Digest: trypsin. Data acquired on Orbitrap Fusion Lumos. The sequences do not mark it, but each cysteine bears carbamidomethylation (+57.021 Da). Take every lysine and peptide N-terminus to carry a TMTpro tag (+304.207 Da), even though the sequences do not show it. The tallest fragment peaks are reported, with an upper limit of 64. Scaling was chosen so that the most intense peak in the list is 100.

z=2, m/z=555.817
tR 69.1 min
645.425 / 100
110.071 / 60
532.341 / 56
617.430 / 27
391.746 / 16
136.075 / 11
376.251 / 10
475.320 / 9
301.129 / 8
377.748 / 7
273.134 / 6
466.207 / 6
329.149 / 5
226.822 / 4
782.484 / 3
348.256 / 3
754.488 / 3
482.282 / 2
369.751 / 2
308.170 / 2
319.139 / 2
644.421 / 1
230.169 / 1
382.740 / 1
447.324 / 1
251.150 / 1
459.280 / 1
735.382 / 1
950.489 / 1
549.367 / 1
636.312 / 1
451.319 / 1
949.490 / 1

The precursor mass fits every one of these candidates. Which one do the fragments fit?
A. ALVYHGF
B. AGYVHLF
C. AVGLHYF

AVGLHYF, option C. Matched b and y ions stand at 2 for A, 2 for B and 10 for C.

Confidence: highly likely
Annotation: 329.15 y2 | 466.21 y3 | 636.31 y5 | 735.38 y6 | 376.25 b1 | 475.32 b2 | 532.34 b3 | 645.43 b4 | 782.48 b5 | 391.75 b5^2+ | 382.74 b5-H2O^2+ | 348.26 a1 | 447.32 a2 | 617.43 a4 | 754.49 a5 | 251.15 internal LH | 273.13 internal HY-CO | 301.13 internal HY | 308.17 internal GLH | 110.07 imm H | 136.08 imm Y